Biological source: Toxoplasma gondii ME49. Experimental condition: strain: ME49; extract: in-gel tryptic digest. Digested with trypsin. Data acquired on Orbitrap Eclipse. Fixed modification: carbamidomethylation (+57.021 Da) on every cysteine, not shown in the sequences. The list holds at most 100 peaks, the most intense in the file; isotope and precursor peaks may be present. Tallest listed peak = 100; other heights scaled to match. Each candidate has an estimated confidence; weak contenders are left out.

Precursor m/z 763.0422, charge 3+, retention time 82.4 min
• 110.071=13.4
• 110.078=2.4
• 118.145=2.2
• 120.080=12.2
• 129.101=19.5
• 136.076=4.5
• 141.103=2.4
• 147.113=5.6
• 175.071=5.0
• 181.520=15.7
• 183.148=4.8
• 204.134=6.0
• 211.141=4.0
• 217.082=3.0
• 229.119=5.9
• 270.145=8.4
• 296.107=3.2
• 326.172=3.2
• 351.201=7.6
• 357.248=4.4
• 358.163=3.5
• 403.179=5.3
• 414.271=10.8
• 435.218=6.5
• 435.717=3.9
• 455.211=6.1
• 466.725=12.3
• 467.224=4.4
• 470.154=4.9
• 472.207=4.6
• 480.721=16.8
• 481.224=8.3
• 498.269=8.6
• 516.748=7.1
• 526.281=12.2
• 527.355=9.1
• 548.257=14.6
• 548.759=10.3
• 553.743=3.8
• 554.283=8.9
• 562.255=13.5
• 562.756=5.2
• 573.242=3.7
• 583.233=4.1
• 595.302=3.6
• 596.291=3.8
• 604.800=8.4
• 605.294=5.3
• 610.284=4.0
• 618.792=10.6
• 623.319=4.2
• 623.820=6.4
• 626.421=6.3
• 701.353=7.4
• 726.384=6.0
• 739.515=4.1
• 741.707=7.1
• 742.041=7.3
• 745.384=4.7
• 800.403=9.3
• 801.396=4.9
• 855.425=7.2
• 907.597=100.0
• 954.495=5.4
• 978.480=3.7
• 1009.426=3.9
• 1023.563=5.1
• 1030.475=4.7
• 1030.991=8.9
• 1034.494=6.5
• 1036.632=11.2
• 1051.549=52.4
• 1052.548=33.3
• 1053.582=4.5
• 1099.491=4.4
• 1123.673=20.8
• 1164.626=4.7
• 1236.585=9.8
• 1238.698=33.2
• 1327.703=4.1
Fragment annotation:
147.113	y1
204.134	y2
351.201	y3
498.269	y4
726.384	y6
855.425	y7
954.495	y8
1051.549	y9
526.281	y9++
1164.626	y10
1327.703	y11
1030.475	y17++
800.403	b7
480.721	b8++
562.255	b9++
1236.585	b10
618.792	b10++
129.101	y1-H2O
211.141	b2-NH3
472.207	b8-NH3++
553.743	b9-NH3++
610.284	b10-NH3++
326.172	int(PVE)
358.163	int(VEE)
455.211	int(PVEE)
554.283	int(PVEEV)
701.353	int(PVEEVF)
110.071	Imm-H
120.080	Imm-F
136.076	Imm-Y
481.224	b8++ iso1
562.756	b9++ iso1
1052.548	y9 iso1
Candidate: KVSNAYHCYLPVEEVFFGK
Probability: 0.99
Lower-ranked matches: none
PTMs: only the fixed ones; Elemental formula: C107H155N25O29S; Mass error: -4.2 ppm; Bond coverage: 12 of 18; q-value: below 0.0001; Protein: Rhoptry kinase family protein ROP40 (Incomplete catalytic triad) (ROP40, S8G8N6)